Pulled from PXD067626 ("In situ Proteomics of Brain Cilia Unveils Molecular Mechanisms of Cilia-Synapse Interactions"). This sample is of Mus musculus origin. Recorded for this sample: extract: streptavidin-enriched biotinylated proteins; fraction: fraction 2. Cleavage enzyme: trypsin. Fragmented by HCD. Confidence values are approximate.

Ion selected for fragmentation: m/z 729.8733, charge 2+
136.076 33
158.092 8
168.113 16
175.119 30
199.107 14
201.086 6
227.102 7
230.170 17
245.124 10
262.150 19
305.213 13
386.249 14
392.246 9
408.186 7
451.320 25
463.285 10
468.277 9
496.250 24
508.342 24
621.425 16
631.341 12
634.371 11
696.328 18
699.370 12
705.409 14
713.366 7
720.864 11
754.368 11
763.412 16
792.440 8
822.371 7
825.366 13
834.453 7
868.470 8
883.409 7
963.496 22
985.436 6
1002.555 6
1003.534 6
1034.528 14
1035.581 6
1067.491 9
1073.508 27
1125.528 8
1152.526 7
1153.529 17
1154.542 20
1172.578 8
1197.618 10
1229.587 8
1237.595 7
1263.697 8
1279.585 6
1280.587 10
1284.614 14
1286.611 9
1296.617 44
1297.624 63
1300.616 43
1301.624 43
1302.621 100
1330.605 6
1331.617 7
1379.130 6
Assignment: (tmtpro)-SLEEAEAYSR
ID confidence: 99%
Modifications: a TMTpro tag on the N-terminus
Molecular formula: C56[13C]7H100N14[15N]2O23
Source protein: Keratin, type II cytoskeletal 80 (Krt80, Q0VBK2)
Taxon: Mus musculus
Precursor neutral mass: 1457.732 Da
Matched peaks:
136.076 immonium Y
175.119 y1
496.250 y4
963.496 b6
262.150 y2
696.328 y6
763.412 b4
1284.614 b9
1034.528 b7
305.213 whole tag
825.366 y7
634.371 b3
720.864 parent-H2O++
245.124 y2-NH3
392.246 b1
1067.491 y9
158.092 y1-NH3
834.453 b5
408.186 y3-NH3
Probably mixed in: (tmtpro)-GTIEYTVESR, 2+, precursor 729.89. Ions: b2 463.285, b4 705.409, y6 754.368, b5 868.470, y7 883.409